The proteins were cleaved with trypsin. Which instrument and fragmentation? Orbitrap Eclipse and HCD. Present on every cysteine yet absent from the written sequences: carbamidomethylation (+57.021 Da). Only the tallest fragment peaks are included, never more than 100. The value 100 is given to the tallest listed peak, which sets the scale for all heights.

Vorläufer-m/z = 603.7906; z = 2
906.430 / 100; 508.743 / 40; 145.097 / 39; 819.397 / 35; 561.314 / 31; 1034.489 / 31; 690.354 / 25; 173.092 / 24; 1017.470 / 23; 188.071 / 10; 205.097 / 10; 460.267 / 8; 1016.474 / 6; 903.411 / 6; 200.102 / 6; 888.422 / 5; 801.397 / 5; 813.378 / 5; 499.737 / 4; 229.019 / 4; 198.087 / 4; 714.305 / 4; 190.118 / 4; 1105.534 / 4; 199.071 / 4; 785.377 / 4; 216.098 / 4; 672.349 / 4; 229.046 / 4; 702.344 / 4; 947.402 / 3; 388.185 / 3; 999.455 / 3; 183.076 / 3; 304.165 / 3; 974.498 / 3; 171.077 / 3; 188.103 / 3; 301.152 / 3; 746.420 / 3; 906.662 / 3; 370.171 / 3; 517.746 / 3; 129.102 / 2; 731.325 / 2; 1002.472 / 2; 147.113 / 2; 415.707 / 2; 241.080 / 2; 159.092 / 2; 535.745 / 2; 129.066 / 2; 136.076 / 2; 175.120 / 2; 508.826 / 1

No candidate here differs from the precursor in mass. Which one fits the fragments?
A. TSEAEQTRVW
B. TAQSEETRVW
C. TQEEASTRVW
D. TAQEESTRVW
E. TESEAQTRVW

TAQSEETRVW, candidate B.

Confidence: 99%
Assigned peaks:
906.430	y7+
508.743	y8-H2O++
145.097	a2+
819.397	y6+
561.314	y4+
1034.489	y8+
690.354	y5+
173.092	b2+
1017.470	y8-NH3+
205.097	y1+
460.267	y3+
1016.474	y8-H2O+
903.411	b8+
200.102	internal AQ
888.422	y7-H2O+
801.397	y6-H2O+
198.087	internal QS-H2O
1105.534	y9+
216.098	internal QS
672.349	y5-H2O+
388.185	b4+
304.165	y2+
188.103	internal QS-CO
301.152	b3+
370.171	b4-H2O+
517.746	y8++
1002.472	b9+
159.092	immonium W